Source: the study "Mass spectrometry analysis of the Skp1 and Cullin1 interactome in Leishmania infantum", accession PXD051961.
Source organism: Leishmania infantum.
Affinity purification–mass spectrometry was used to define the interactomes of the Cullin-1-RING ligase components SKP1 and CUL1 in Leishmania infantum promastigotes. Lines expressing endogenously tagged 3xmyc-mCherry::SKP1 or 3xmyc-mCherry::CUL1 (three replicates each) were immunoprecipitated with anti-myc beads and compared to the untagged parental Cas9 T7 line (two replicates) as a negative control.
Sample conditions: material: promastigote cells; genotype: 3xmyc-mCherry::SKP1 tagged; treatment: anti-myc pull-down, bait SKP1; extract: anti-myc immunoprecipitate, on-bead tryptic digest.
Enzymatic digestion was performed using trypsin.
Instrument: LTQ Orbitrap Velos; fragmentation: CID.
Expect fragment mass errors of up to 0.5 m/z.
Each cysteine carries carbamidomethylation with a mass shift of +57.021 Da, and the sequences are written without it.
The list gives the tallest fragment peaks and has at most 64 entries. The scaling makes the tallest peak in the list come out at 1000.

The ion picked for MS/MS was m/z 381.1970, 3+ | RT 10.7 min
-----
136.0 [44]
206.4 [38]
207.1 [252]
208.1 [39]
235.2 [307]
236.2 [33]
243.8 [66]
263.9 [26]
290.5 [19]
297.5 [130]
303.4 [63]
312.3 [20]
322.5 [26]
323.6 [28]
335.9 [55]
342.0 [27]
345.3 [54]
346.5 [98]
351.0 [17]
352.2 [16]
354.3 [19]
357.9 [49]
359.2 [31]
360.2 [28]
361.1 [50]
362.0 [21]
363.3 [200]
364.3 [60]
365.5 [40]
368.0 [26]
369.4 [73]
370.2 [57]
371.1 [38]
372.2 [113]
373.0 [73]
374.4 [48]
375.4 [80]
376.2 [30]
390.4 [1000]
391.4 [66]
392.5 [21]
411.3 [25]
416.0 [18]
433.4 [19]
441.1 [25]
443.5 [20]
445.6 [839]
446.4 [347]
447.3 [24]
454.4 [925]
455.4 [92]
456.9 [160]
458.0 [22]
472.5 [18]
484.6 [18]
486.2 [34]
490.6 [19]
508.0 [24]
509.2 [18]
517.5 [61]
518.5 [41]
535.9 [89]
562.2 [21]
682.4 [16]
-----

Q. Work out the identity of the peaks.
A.
ion	m/z
y3 +VHR	411.3
y6 +GVD	682.4
y7^2 +P	390.4
y8^2 +Q	454.4
y9^2 +Y	535.9
b2 +AY	235.2
b3 +Q	363.3
b5 +PG	517.5
y8-H2O^3	297.5
a2	207.1
precursor-H2O^3	375.4
b3+i	364.3

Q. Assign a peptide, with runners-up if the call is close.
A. AYQPGVDVHR - confident, 99%

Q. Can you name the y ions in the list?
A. y3, y6, y7, y8 and y9.

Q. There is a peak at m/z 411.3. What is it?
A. m/z: 411.3 | Ion: y3 | Description: the last 3 residues (VHR), charge 1+